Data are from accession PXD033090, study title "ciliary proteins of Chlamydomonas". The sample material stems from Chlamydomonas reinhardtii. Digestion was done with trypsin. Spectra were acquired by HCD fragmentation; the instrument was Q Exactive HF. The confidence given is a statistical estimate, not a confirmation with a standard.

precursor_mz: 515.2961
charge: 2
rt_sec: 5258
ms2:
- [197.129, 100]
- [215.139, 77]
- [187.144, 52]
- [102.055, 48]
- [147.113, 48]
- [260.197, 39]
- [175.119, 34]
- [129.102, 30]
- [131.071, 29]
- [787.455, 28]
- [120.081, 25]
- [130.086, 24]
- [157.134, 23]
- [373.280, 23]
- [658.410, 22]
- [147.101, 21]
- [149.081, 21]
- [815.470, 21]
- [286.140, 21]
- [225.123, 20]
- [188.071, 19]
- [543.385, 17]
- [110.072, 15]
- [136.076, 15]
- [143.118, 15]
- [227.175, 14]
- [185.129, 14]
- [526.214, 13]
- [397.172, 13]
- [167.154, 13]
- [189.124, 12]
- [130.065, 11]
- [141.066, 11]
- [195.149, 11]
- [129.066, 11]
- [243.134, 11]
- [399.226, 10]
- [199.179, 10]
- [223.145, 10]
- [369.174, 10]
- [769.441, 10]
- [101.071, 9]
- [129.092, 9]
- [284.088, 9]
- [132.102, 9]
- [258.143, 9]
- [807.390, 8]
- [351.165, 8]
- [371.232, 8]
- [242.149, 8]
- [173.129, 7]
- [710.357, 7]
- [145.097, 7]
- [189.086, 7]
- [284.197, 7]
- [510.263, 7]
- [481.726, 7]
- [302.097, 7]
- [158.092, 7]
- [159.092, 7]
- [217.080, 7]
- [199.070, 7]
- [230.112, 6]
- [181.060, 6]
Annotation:
147.11: y1
260.20: y2
373.28: y3
543.39: y5
658.41: y6
787.46: y7
243.13: b2
129.10: y1-H2O
130.09: y1-NH3
769.44: y7-H2O
225.12: b2-H2O
526.21: b5-H2O
102.06: a1
215.14: a2
284.09: int. EDG-H2O
284.20: int. GLL
286.14: int. DGL
302.10: int. EDG
399.23: int. DGLL
Top hit: ELEDGLLLK
Estimated confidence: 99%
Precursor mass error: +2.2 ppm | Share of listed intensity explained: 41% | Bond coverage: 6 of 8 | Precursor neutral mass: 1028.578 Da